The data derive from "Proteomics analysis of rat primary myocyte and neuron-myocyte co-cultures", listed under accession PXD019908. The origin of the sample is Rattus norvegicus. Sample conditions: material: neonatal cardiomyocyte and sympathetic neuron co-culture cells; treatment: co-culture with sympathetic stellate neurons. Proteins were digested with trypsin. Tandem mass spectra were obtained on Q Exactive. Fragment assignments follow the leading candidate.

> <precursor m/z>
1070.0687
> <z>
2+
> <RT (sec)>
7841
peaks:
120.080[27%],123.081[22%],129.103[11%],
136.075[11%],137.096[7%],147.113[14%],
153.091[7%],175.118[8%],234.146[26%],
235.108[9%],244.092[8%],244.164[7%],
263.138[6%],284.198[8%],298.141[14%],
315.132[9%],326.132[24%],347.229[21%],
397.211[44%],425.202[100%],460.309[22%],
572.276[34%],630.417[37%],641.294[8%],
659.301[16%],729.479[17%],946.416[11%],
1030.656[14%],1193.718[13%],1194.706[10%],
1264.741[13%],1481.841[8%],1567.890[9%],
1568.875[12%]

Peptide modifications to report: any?
Yes, the following: cyclisation to pyroglutamate on the N-terminus.

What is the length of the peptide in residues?
Its length is 20 residues.

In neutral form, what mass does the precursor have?
Applying (m/z − 1.00728) × 2 yields 2138.123 Da.

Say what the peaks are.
{"120.080": "imm(F)", "129.103": "y1-H2O", "136.075": "imm(Y)", "147.113": "y1", "234.146": "y2", "235.108": "int FS", "284.198": "int GLL", "298.141": "a3", "326.132": "b3", "347.229": "y3", "425.202": "b4", "460.309": "y4", "572.276": "b5", "630.417": "y6", "641.294": "b6-H2O", "659.301": "b6", "729.479": "y7", "946.416": "b9", "1030.656": "y10", "1193.718": "y11", "1264.741": "y12"}

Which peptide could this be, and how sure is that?
(-17.03)-QDVVFSSEAYSTLVGLLLSK (0.90)